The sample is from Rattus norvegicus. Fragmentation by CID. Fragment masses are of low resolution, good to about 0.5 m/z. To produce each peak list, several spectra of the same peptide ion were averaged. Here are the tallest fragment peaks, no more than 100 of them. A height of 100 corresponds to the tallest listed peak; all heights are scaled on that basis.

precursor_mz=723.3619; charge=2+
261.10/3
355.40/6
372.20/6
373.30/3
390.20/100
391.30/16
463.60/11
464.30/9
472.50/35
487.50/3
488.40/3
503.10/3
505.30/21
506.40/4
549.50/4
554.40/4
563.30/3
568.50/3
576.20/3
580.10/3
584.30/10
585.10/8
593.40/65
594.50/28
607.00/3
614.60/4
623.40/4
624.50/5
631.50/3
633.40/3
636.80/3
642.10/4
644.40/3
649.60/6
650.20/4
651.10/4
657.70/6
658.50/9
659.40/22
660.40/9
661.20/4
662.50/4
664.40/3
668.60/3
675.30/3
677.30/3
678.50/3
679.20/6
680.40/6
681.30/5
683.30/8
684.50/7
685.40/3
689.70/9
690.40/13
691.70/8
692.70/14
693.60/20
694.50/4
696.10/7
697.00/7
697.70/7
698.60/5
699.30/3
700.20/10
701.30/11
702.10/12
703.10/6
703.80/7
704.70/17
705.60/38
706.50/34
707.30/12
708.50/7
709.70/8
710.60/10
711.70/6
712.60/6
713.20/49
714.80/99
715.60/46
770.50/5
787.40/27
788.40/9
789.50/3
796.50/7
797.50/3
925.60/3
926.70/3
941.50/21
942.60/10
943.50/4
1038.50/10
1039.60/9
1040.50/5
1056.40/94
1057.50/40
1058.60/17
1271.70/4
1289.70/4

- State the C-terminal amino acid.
  R = arginine.

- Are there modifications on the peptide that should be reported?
  No modification to report.

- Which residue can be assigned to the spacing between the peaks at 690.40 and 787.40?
  Delta = 97.00; match: proline (P) (residue mass 97.05).

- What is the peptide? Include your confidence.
  MELERPGKDGASR (secure, 99%)

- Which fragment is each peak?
    390.20 y4
  714.80 p-H2O++
  1056.40 b9
  593.40 y11++
  1057.50 b9 isotope
  472.50 y9++
  787.40 y8
  659.40 b5
  941.50 b8
  505.30 y5
  391.30 y4 isotope
  690.40 y7
  942.60 b8 isotope
  1038.50 b9-H2O
  660.40 b5 isotope
  788.40 y8 isotope
  372.20 y4-H2O
  506.40 y5 isotope
  1271.70 b12
  925.60 y9-H2O
  261.10 b2
  633.40 y6

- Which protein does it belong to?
  Fibrinogen alpha chain (Fga, P06399), residues 260 to 272.